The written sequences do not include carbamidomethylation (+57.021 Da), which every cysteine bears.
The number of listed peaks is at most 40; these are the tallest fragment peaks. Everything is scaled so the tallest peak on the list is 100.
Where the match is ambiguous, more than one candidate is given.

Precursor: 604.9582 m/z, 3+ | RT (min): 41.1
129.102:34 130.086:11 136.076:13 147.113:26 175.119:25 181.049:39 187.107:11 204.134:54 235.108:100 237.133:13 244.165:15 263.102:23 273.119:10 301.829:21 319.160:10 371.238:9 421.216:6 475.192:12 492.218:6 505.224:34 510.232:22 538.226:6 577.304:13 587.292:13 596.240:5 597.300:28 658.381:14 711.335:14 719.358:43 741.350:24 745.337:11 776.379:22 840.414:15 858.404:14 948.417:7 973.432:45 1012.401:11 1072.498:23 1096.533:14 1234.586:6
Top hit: DFNPDRLN(deam)VHVGEDGK [highly likely]; else DFN(deam)PDRLNVHVGEDGK [less likely]
Formula: C77H117N23O28
Share of listed intensity explained: 58%
Bonds covered: 9 of 15
Protein match: Proteinase inhibitor I78 (SMACR_03762, A0A8S8ZMD2)
Residues: 60-75
Taxon: Sordaria macrospora
Observed mass: 1811.853 Da
Residues whose order the peaks leave open: D1-F2, N3-R6, H10-V11, G12-E13
Peak annotations (first sequence):
- 129.102: y1-H2O
- 130.086: y1-NH3
- 147.113: y1
- 187.107: y2-NH3
- 204.134: y2
- 235.108: a2
- 237.133: int VH
- 263.102: b2
- 319.160: y3
- 505.224: y5
- 597.300: int PDRLN(deam)
- 741.350: y7
- 745.337: b6
- 840.414: y8
- 858.404: b7
- 973.432: b8
- 1072.498: b9

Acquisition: Species of origin: Sordaria macrospora. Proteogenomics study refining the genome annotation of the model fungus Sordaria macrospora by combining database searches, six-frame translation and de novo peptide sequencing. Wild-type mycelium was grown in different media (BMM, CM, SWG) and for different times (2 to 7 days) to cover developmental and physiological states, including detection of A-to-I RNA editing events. Sample details: strain: R19027 (wild type); genotype: wild type; genome: PRJNA391581; material: mycelium; time: 7 days; medium: BMM liquid medium; method: trypsin digestion, pH 8. Digestion was done with trypsin.